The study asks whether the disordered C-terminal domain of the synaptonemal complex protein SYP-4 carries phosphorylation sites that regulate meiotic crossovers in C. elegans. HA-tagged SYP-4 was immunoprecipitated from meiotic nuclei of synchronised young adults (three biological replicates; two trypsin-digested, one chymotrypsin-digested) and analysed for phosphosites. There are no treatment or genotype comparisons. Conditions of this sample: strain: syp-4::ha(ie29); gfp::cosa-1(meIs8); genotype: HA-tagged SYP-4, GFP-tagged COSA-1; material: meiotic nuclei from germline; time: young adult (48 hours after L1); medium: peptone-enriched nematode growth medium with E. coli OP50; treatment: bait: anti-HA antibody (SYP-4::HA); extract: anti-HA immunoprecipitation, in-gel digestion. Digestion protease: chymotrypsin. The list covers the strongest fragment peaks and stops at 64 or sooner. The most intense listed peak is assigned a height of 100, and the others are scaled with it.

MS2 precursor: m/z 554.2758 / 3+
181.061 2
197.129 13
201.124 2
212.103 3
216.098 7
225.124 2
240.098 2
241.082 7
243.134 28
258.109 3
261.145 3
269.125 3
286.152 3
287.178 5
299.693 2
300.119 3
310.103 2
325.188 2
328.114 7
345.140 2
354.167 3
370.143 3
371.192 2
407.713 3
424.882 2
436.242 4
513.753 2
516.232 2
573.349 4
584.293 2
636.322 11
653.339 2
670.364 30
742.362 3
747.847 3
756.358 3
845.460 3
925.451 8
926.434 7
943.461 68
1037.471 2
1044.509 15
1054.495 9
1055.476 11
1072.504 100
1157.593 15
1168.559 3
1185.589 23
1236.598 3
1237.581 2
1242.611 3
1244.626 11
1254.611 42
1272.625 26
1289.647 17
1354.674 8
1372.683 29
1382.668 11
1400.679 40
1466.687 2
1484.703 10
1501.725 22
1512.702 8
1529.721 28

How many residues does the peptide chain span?
14 residues in total.

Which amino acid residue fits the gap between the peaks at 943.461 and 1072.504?
The gap equals 129.043 and corresponds to glutamate (E), which has a residue mass of 129.043.

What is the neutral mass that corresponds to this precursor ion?
It is 1659.806 Da, since (m/z − 1.00728) × 3 gives that value.

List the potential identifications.
ERLRDGTDEISQEL
How sure: 0.99

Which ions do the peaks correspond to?
261.15 -> y2; 286.15 -> b2; 670.36 -> b5; 943.46 -> b8; 1072.50 -> b9; 1185.59 -> b10; 1272.63 -> b11; 1400.68 -> b12; 1529.72 -> b13; 243.13 -> y2-H2O; 371.19 -> y3-H2O; 269.13 -> b2-NH3; 653.34 -> b5-NH3; 925.45 -> b8-H2O; 926.43 -> b8-NH3; 1054.50 -> b9-H2O; 1055.48 -> b9-NH3; 1168.56 -> b10-NH3; 584.29 -> b10-H2O 2+; 1254.61 -> b11-H2O; 1382.67 -> b12-H2O; 1512.70 -> b13-NH3; 756.36 -> b13-H2O 2+; 1044.51 -> a9; 1157.59 -> a10; 1244.63 -> a11; 1372.68 -> a12; 1501.73 -> a13; 201.12 -> int(IS); 216.10 -> int(SQ); 240.10 -> int(QE-H2O); 258.11 -> int(QE); 345.14 -> int(SQE)

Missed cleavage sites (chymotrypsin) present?
1 missed: after L3.

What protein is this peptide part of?
Large ribosomal subunit protein bL28m (mrpl-28, O76606), residues 263 to 276.

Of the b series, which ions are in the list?
b2, b5, b8, b9, b10, b11, b12 and b13.

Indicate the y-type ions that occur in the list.
y2.